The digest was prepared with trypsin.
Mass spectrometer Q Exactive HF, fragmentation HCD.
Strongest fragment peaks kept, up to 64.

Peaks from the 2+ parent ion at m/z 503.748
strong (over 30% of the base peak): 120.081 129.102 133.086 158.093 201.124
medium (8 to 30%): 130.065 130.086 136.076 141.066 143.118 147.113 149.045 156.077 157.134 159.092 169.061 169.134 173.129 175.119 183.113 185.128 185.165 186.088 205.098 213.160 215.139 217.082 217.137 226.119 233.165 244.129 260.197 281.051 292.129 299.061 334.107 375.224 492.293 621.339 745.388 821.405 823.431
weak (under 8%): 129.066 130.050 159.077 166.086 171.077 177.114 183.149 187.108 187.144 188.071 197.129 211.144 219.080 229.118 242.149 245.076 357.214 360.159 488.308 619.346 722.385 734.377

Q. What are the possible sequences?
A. NASDMIDKL
ID confidence: secure

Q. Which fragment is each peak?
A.
a2: 158.093
b2-NH3: 169.061
b2: 186.088
y2: 260.197
y3-H2O: 357.214
y3: 375.224
y4: 488.308
y5: 619.346
y6: 734.377
y7: 821.405

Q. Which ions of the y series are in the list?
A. y2, y3, y4, y5, y6 and y7.

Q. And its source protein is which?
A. ATP synthase F(1) complex subunit gamma, mitochondrial (Atp5f1c, Q91VR2), residues 263 to 271.

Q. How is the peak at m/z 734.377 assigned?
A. At m/z 734.377: y6, corresponding to the last 6 residues (DMIDKL), charge 1+.

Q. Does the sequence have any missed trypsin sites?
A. The number of missed sites is 1: after K8.